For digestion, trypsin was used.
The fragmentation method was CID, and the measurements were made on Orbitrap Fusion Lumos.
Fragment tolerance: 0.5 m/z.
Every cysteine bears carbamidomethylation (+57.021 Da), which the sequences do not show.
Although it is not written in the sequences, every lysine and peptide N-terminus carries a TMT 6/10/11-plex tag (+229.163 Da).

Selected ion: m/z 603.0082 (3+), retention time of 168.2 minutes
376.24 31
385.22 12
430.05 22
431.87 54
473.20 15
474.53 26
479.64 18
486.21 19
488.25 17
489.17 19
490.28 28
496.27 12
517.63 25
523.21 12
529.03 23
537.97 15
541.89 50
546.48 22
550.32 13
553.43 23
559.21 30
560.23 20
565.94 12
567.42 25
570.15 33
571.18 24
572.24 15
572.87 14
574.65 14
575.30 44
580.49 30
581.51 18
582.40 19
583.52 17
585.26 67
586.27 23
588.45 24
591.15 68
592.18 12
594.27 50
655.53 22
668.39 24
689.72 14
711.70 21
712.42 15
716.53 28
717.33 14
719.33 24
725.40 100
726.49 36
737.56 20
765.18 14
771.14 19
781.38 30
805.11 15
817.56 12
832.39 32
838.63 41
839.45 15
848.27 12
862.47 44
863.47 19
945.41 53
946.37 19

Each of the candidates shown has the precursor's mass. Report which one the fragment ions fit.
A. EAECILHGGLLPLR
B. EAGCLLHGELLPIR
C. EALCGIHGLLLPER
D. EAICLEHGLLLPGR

Candidate A: EAECILHGGLLPLR. Compare the matched b and y ions: 16 for A, 7 for B, 4 for C and 10 for D.

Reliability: 99%
Fragment annotation: [(385.22, "y_3"), (431.87, "y_8^2+"), (488.25, "y_9^2+"), (541.89, "b_7^2+"), (559.21, "b_3"), (570.15, "b_8^2+"), (655.53, "b_10^2+"), (668.39, "y_6"), (719.33, "b_4"), (725.40, "y_7"), (726.49, "y_7 isotope"), (832.39, "b_5"), (862.47, "y_8"), (863.47, "y_8 isotope"), (945.41, "b_6"), (946.37, "b_6 isotope")]